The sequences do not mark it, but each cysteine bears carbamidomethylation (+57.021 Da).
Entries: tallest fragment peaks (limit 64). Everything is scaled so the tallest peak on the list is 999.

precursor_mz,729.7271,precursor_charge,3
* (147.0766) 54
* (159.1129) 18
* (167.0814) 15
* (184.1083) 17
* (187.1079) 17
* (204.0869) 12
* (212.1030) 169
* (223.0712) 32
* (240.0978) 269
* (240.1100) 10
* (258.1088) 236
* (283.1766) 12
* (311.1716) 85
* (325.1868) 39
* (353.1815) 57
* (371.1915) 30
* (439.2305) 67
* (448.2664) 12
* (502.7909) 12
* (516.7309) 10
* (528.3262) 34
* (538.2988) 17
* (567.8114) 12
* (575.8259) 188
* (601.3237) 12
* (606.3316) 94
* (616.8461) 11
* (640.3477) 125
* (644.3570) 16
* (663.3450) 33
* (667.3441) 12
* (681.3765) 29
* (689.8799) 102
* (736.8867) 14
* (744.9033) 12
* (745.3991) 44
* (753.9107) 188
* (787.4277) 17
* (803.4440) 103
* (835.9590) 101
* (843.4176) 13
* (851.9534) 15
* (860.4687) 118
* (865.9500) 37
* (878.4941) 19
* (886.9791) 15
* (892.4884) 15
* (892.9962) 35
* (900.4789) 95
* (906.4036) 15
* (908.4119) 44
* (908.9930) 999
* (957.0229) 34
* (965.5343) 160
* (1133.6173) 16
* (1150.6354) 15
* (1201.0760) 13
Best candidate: EQLPNVQVEGPTPNRPRKQ (confidence 0.99)
Modifications: none | Elemental formula: C93H155N31O30 | Calculated monoisotopic mass: 2186.1556 Da | Precursor mass error: +1.8 ppm | Protein match: Cytokine receptor common subunit beta (Csf2rb, P26955) | Residues the ladder does not order: E1-Q2, G10-T12, P13-R15, P16-K18
Peaks accounted for:
147.0766 → y(1)
528.3262 → y(4)
448.2664 → y(7)²⁺
1150.6354 → y(10)
575.8259 → y(10)²⁺
640.3477 → y(11)²⁺
689.8799 → y(12)²⁺
753.9107 → y(13)²⁺
803.4440 → y(14)²⁺
860.4687 → y(15)²⁺
908.9930 → y(16)²⁺
606.3316 → y(16)³⁺
965.5343 → y(17)²⁺
258.1088 → b(2)
371.1915 → b(3)
878.4941 → y(7)-NH3
1133.6173 → y(10)-NH3
744.9033 → y(13)-H2O²⁺
745.3991 → y(13)-NH3²⁺
851.9534 → y(15)-NH3²⁺
900.4789 → y(16)-NH3²⁺
957.0229 → y(17)-NH3²⁺
240.0978 → b(2)-H2O
353.1815 → b(3)-H2O
663.3450 → b(6)-H2O
184.1083 → int(PN-CO)
212.1030 → int(PN)
311.1716 → int(PNV)
325.1868 → int(LPN)
439.2305 → int(PNVQ)
538.2988 → int(PNVQV)
667.3441 → int(PNVQVE)

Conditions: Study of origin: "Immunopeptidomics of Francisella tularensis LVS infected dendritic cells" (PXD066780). The peptides under study were measured in the absence of a protease digestion step. Measurements were performed with Q Exactive as the instrument.